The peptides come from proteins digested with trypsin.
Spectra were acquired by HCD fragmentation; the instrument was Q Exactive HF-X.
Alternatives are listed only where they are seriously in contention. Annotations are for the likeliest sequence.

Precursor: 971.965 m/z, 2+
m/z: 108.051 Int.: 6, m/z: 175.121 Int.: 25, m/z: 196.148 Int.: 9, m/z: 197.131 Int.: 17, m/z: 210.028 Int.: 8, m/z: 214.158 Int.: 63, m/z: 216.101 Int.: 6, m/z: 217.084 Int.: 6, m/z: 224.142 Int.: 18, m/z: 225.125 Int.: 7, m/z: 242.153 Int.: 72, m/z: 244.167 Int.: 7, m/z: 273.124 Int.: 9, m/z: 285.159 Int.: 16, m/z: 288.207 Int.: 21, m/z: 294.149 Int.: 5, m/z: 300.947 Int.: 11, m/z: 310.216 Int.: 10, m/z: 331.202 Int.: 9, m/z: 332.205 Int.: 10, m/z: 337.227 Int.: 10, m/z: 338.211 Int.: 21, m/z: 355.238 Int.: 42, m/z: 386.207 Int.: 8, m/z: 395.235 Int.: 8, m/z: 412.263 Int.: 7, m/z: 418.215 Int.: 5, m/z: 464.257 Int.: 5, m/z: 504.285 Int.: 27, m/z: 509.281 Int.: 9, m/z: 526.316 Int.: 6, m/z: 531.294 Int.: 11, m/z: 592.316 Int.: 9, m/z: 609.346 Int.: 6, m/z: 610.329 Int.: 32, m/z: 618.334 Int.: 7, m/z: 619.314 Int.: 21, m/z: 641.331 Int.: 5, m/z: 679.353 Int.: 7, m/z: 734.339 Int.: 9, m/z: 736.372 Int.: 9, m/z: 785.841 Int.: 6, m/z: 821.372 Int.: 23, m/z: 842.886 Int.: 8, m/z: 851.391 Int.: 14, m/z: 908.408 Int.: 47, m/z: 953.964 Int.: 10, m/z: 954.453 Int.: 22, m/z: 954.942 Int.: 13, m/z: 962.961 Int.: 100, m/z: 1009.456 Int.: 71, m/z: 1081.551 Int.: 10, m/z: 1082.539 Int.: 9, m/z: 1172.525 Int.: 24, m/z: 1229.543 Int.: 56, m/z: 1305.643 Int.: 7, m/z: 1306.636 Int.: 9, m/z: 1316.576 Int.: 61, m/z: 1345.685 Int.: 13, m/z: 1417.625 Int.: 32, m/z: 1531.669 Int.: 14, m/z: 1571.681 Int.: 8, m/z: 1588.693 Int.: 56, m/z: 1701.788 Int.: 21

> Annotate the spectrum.
175.121 y1 +R, 288.207 y2 +L, 504.285 y4 +SE, 619.314 y5 +D, 734.339 y6 +D, 821.372 y7 +S, 908.408 y8 +S, 1009.456 y9 +T, 1172.525 y10 +Y, 1229.543 y11 +G, 1316.576 y12 +S, 1417.625 y13 +T, 1531.669 y14 +N, 1588.693 y15 +G, 1701.788 y16 +I, 851.391 y16^2, 242.153 b2 +QL, 355.238 b3 +I, 412.263 b4 +G, 785.841 y15-18^2, 842.886 y16-17^2, 224.142 b2-18, 225.125 b2-17, 337.227 b3-18, 338.211 b3-17, 395.235 b4-17, 509.281 b5-17, 609.346 b6-18, 610.329 b6-17, 214.158 a2, 962.961 precursor-18^2, 216.101 internal-NT, 217.084 internal-SE, 273.124 internal-GNT, 285.159 internal-IGN, 386.207 internal-IGNT

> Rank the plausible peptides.
QLIGNTSGYTSSDDSELR [0.99]

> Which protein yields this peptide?
Na+/H+ antiporter (KII88_03005, A0AB35FXX4, Leuconostoc gelidum), residues 485 to 502 (other genes whose proteins hold it: 1).

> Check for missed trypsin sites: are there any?
Missed sites: 0.